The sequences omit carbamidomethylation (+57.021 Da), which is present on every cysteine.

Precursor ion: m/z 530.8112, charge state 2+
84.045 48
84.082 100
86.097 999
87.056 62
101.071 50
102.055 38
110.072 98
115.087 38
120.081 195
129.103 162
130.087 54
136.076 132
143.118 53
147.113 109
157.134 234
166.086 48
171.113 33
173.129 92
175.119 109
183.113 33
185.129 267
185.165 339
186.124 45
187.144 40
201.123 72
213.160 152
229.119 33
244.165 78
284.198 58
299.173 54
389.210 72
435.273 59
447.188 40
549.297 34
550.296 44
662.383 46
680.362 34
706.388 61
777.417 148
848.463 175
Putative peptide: LVAAGVDIFR (0.99)
Mods: none
Elemental formula: C49H81N13O13
Theoretical neutral mass: 1059.6077 Da
Matched intensity: 59%
Protein: Pyruvate kinase (PANT1444_LOCUS11186, A0A7S0ENP3)
Position in protein: 106-115
Protein's organism: Phaeocystis antarctica
Observed mass: 1059.608 Da
Labelled peaks:
84.045 48 unassigned
84.082 100 unassigned
86.097 999 imm. L/I
87.056 62 unassigned
101.071 50 unassigned
102.055 38 unassigned
110.072 98 unassigned
115.087 38 unassigned
120.081 195 imm. F
129.103 162 unassigned
130.087 54 unassigned
136.076 132 unassigned
143.118 53 internal-VA-CO
147.113 109 unassigned
157.134 234 unassigned
166.086 48 unassigned
171.113 33 internal-VA
173.129 92 unassigned
175.119 109 y1+
183.113 33 unassigned
185.129 267 unassigned
185.165 339 a2+
186.124 45 unassigned
187.144 40 unassigned
201.123 72 internal-DI-CO
213.160 152 b2+
229.119 33 internal-DI
244.165 78 unassigned
284.198 58 b3+
299.173 54 internal-VAAG
389.210 72 y7++
435.273 59 y3+
447.188 40 unassigned
549.297 34 unassigned
550.296 44 y4+
662.383 46 unassigned
680.362 34 unassigned
706.388 61 y6+
777.417 148 y7+
848.463 175 y8+

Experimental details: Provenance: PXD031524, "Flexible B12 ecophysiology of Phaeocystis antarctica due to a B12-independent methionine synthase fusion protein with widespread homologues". The sample was sourced from Phaeocystis antarctica. The peptides come from proteins digested with trypsin. Spectrometer: Q Exactive.